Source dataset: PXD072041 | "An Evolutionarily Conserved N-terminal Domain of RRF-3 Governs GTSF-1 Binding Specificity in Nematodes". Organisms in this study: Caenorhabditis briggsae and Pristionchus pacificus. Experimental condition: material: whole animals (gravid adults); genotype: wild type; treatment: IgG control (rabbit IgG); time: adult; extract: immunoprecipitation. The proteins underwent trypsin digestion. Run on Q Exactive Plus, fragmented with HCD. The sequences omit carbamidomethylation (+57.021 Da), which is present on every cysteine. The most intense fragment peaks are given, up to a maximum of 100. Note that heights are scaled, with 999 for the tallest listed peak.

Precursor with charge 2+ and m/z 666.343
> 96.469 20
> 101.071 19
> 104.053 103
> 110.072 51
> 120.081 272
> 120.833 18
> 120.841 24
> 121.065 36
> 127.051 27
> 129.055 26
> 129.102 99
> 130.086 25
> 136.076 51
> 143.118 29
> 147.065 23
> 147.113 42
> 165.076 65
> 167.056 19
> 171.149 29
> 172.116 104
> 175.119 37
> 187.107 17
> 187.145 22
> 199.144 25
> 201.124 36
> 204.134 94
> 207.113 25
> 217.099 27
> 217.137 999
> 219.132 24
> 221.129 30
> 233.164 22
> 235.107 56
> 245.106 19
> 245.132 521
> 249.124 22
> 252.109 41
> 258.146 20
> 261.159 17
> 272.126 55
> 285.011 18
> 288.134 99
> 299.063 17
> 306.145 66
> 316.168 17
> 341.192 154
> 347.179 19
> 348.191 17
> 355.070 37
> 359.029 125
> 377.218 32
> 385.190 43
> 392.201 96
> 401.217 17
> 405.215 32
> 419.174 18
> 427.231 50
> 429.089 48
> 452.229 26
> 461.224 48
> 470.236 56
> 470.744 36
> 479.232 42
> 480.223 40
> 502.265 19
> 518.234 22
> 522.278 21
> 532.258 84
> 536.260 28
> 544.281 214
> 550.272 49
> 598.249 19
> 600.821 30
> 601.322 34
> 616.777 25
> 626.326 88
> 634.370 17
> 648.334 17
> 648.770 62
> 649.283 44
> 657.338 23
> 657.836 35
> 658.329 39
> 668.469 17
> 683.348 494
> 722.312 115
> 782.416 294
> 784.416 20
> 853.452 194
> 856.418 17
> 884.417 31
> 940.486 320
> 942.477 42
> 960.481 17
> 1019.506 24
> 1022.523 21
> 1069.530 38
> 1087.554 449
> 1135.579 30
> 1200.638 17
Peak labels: y1 at 147.113 | y2 at 204.134 | y3 at 341.192 | y4 at 470.236 | y6 at 626.326 | y7 at 683.348 | y8 at 782.416 | y9 at 853.452 | y9++ at 427.231 | y10 at 940.486 | y10++ at 470.744 | y11 at 1087.554 | y11++ at 544.281 | y12 at 1200.638 | y12++ at 600.821 | b2 at 245.132 | b3 at 392.201 | b4 at 479.232 | b5 at 550.272 | y1-H2O at 129.102 | y1-NH3 at 130.086 | y2-NH3 at 187.107 | y4-H2O at 452.229 | b4-H2O at 461.224 | b5-H2O at 532.258 | a2 at 217.137 | a5 at 522.278 | precursor-H2O++ at 657.338 | int(FS-CO) at 207.113 | int(FS-H2O) at 217.099 | int(IF-CO) at 233.164 | int(FS) at 235.107 | int(SAV) at 258.146 | int(IF) at 261.159 | int(FSA-H2O) at 288.134 | int(FSA) at 306.145 | int(IFS) at 348.191 | int(FSAV) at 405.215 | immonium M at 104.053 | immonium H at 110.072 | immonium F at 120.081 | y12++ 13C at 601.322 | precursor-H2O++ 13C at 657.836
Best hit: MIFSAVGGVEHGK - 0.99
Modified residues: none
Formula: C59H94N16O17S
Share of listed intensity explained: 74%
Cleavages seen: 11 of 12
Protein match: Ucr-1 (WBGene00111182, A0A2A6CQV5)
Protein positions: 199-211
Species: Pristionchus pacificus
Order not fixed by the main ion series: G8-V9